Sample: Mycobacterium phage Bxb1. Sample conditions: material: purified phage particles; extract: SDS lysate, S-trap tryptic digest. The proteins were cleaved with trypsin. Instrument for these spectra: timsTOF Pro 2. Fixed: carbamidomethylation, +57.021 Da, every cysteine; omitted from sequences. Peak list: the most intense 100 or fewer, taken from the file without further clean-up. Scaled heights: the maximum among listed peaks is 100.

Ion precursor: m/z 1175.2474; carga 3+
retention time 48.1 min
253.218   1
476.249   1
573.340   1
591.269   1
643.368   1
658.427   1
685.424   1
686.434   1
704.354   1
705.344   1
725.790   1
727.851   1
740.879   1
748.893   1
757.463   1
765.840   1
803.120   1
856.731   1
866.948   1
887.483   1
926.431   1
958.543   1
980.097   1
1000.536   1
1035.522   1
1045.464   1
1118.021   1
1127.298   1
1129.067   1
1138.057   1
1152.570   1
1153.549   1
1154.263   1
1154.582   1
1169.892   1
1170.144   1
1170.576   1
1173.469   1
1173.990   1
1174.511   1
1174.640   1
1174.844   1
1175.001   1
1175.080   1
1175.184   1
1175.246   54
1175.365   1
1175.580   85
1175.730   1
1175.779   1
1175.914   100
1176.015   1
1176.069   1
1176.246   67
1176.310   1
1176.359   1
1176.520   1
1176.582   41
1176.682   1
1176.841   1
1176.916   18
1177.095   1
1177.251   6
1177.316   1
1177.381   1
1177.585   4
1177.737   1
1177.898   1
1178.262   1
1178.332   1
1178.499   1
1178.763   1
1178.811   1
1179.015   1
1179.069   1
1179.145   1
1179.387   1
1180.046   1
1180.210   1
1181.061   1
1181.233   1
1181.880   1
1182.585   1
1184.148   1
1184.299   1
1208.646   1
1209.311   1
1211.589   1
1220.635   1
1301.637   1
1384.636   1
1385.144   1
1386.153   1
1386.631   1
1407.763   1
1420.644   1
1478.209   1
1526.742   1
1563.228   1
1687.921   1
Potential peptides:
1. TKVATAIAMAFDNAALHGTNAPSAFQGYLDQSNK, 60%
Peak identities: y4 476.249; y5 591.269; y6 704.354; y13 2+ 727.851; y22 2+ 1152.570; y26 2+ 1384.636; b7 685.424; b10 958.543; b12 1220.635; b21 2+ 1035.522; b24-NH3 2+ 1154.582; precursor 3+ 1175.246; precursor 3+ M+1 1175.580; precursor 3+ M+2 1175.914; precursor 3+ M+3 1176.246; y26 2+ M+1 1385.144